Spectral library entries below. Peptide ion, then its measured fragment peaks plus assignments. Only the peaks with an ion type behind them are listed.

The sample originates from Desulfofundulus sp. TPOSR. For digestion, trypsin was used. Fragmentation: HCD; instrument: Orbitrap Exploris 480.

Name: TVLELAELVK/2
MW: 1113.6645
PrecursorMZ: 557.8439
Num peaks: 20
102.056 16 Imm-E
129.103 48 y1-H2O
130.087 6 y1-NH3
147.114 11 y1
173.129 100 a2
185.168 3 int(VL-CO)
201.125 43 b2
213.162 3 int(VL)
215.140 6 int(LE-CO)
243.135 12 int(LE)
246.183 5 y2
314.170 4 int(ELA)
314.212 5 b3
359.268 4 y3
427.255 6 int(LELA)
488.313 5 y4
672.431 28 y6
783.462 4 y7-H2O
801.476 26 y7
914.561 67 y8
Confidence: very high

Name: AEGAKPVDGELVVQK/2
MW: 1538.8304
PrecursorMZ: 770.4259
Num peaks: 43
101.072 6 Imm-Q
129.103 75 y1-H2O
130.087 4 y1-NH3
147.114 10 y1
173.093 3 a2
200.140 9 int(AK)
201.089 7 b2
228.136 6 int(VQ)
257.162 15 y2-H2O
258.111 25 b3
258.147 17 y2-NH3
275.174 20 y2
301.153 12 a4
329.147 24 b4
374.242 21 y3
439.232 3 b5-H2O
457.243 10 b5
473.308 8 y4
477.735 6 b10++
498.220 4 int(PVDGE)
534.273 8 b11++
542.310 5 y10++
583.809 7 b12++
586.396 4 y5
606.356 16 y11++
611.303 10 int(PVDGEL)
653.366 4 b7
670.389 13 y13++
761.416 3 parent-H2O++
761.921 7 parent-NH3++
768.388 8 b8
772.461 10 y7
887.490 7 y8
954.460 18 b10
986.565 3 y9
1065.592 6 y10-H2O
1066.596 6 y10-H2O iso1
1067.543 21 b11
1083.611 100 y10
1166.612 21 b12
1211.708 8 y11
1265.681 17 b13
1393.745 5 b14
Confidence: very high

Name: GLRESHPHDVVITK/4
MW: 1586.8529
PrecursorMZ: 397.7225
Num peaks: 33
110.072 7 Imm-H
129.103 26 y1-H2O
130.087 12 y1-NH3
143.118 3 a2
147.114 19 y1
185.167 4 int(VI-CO)
187.145 3 int(IT-CO)
207.126 5 int(HP-CO)
213.162 3 int(VI)
215.141 4 int(IT)
230.151 8 y2-H2O
235.120 7 int(HP)
248.162 33 y2
305.494 5 b8+++
340.680 5 b6++
343.835 23 b9+++
350.148 13 int(PHD)
361.246 20 y3
406.239 3 y7++
421.225 3 y11+++
428.263 2 a4
449.217 3 int(PHDV)
454.766 3 y8++
456.256 2 b4
457.735 15 b8++
460.316 11 y4
506.245 3 b9-H2O++
515.248 100 b9++
543.295 3 b5
564.783 32 b10++
614.318 12 b11++
652.355 5 a6
680.352 30 b6
Confidence: very high

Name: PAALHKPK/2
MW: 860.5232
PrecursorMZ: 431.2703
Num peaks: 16
110.072 33 Imm-H
129.103 100 y1-H2O
141.103 47 a2
147.113 13 y1
169.098 37 b2
226.156 16 y2-H2O
240.135 31 b3
244.168 45 y2
372.263 13 y3
382.743 18 y7++
462.282 10 a5
490.285 15 b5
509.325 17 y4
622.408 12 y5
693.443 38 y6
764.482 43 y7
Confidence: very high

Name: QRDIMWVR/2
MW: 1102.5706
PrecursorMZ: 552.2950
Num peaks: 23
101.072 5 a1
112.087 10 Imm-R-NH3
158.093 6 y1-NH3
159.093 16 Imm-W
175.120 69 y1
257.163 9 y2-NH3
268.140 9 b2-NH3
274.190 9 y2
285.168 6 b2
400.194 10 b3
443.242 7 y3-NH3
460.268 16 y3
513.278 7 b4
543.289 100 parent-H2O++
591.309 23 y4
644.317 25 b5
704.395 20 y5
802.402 8 y6-NH3
819.421 32 y6
830.399 31 b6
901.474 21 a7
911.460 5 b7-H2O
929.468 21 b7
Confidence: very high